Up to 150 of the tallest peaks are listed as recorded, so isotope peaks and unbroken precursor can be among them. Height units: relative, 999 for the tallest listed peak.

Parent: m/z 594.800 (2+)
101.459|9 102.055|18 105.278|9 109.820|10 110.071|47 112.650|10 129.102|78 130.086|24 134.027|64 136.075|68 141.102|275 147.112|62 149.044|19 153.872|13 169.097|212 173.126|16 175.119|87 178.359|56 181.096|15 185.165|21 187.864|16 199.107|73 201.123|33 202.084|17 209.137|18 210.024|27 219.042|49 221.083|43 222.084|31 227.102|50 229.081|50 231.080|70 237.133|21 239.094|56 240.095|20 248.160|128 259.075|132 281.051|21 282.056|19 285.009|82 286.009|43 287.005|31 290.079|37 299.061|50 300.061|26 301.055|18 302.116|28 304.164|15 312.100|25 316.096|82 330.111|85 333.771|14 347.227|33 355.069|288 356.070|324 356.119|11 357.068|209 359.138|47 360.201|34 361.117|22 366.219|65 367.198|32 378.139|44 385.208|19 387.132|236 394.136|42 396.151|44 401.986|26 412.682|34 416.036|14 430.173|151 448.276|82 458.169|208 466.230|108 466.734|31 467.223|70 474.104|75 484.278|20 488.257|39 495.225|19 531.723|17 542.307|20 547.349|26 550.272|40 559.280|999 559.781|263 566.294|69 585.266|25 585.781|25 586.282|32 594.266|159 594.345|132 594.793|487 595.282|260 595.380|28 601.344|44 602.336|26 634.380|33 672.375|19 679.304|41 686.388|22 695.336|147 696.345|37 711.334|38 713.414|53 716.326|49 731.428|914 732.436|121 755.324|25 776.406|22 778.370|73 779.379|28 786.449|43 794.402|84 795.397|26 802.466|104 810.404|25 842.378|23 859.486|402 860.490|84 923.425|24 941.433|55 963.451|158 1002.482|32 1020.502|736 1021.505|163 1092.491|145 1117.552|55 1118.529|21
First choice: APC[+58.0055]GAPSVTVTK
Estimated confidence: firm, 99%
Calculated monoisotopic mass: 1187.5856 Da; Intensity explained: 56%; Backbone bonds with an ion: 11 of 11; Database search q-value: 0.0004; From protein: Outer dense fiber protein 2 (ODF2, Q5BJF6); Position in protein: 31-42; Order taken from the database: none
Peaks accounted for: y1-H2O = 129.102, y1-NH3 = 130.086, a2 = 141.102, y1 = 147.112, b2 = 169.097, internal VT = 201.123, internal C[+58.0055]G = 219.042, internal PC[+58.0055]-CO = 231.080, y2 = 248.160, internal PC[+58.0055] = 259.075, internal C[+58.0055]GA = 290.079, a3 = 302.116, b3-H2O = 312.100, internal PC[+58.0055]G = 316.096, b3 = 330.111, y3 = 347.227, a4 = 359.138, y7 2+ = 366.219, internal PSVT = 385.208, b4 = 387.132, a5 = 430.173, y4 = 448.276, b5 = 458.169, internal PSVTV = 484.278, y5 = 547.349, y11-H2O 2+ = 550.272, y11 2+ = 559.280, y11 2+ iso1 = 559.781, parent-NH3 2+ = 586.282, y6 = 634.380, y7-H2O = 713.414, y7 = 731.428, y7 iso1 = 732.436, y8 = 802.466, y9 = 859.486, y9 iso1 = 860.490, b10-H2O = 923.425, b10 = 941.433, y10-H2O = 1002.482, y10 = 1020.502, y10 iso1 = 1021.505, y11 = 1117.552

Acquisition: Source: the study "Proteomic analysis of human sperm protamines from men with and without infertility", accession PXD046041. Material from Homo sapiens was analysed. The sample was digested using trypsin. Data were collected on Orbitrap Fusion Lumos.